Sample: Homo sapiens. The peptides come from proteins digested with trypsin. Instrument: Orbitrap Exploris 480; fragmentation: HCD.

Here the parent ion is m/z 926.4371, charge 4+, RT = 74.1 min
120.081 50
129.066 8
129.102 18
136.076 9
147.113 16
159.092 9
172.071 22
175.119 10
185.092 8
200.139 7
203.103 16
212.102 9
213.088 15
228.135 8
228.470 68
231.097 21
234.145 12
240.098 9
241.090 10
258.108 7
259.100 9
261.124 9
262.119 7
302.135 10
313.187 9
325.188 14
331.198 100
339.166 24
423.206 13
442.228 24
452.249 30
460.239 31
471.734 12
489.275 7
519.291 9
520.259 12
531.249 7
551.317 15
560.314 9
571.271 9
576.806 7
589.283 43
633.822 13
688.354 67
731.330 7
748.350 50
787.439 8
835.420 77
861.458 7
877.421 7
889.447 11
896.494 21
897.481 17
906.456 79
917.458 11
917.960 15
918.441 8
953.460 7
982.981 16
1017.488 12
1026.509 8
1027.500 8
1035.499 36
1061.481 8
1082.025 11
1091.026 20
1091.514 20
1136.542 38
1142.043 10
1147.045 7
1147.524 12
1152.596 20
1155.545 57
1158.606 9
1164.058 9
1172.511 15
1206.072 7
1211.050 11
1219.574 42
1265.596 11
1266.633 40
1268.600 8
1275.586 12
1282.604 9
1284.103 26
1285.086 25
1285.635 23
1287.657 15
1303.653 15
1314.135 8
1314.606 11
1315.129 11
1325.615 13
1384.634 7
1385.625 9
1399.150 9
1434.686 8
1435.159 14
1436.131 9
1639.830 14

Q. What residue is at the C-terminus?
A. Lysine, symbol K.

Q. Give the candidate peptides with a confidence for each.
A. NGSFWRPPPLNPYLHGMSEEQETEAFVEEPSK (confidence 99%)

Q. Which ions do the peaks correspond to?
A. y1 = 147.113, y2 = 234.145, y3 = 331.198, y4 = 460.239, y5 = 589.283, y6 = 688.354, y7 = 835.420, y8 = 906.456, y9 = 1035.499, y10 = 1136.542, y11 = 1265.596, y25+++ = 953.460, b2 = 172.071, b3 = 259.100, b6 = 748.350, b7++ = 423.206, b8++ = 471.734, b9++ = 520.259, b10 = 1152.596, b10++ = 576.806, b11 = 1266.633, b11++ = 633.822, b14 = 1639.830, b16++ = 917.458, b17++ = 982.981, b18++ = 1026.509, b19++ = 1091.026, b20++ = 1155.545, b21++ = 1219.574, b22++ = 1284.103, b24++ = 1399.150, y1-H2O = 129.102, y3-H2O = 313.187, y4-H2O = 442.228, y5-H2O = 571.271, y8-NH3 = 889.447, y9-H2O = 1017.488, b3-H2O = 241.090, b6-NH3 = 731.330, b19-H2O++ = 1082.025, b20-NH3++ = 1147.045, b21-NH3++ = 1211.050, b22-NH3++ = 1275.586, b23-H2O++ = 1325.615, PS internal = 185.092, LN-CO internal = 200.139, ET-CO internal = 203.103, NP internal = 212.102, ET-H2O internal = 213.088, LN internal = 228.135, ET internal = 231.097, EQ-H2O internal = 240.098, EQ internal = 258.108, PY internal = 261.124, TEA internal = 302.135, PLN internal = 325.188, PPPLN internal = 519.291, imm F = 120.081, imm Y = 136.076, imm W = 159.092, b16++ isotope = 917.960

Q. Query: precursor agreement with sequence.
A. Taking 926.4347 as the calculated m/z, the error equals +2.6 ppm.

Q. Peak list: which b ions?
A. b2, b3, b6, b7, b8, b9, b10, b11, b14, b16, b17, b18, b19, b20, b21, b22 and b24.

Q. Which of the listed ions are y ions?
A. y1, y2, y3, y4, y5, y6, y7, y8, y9, y10, y11 and y25.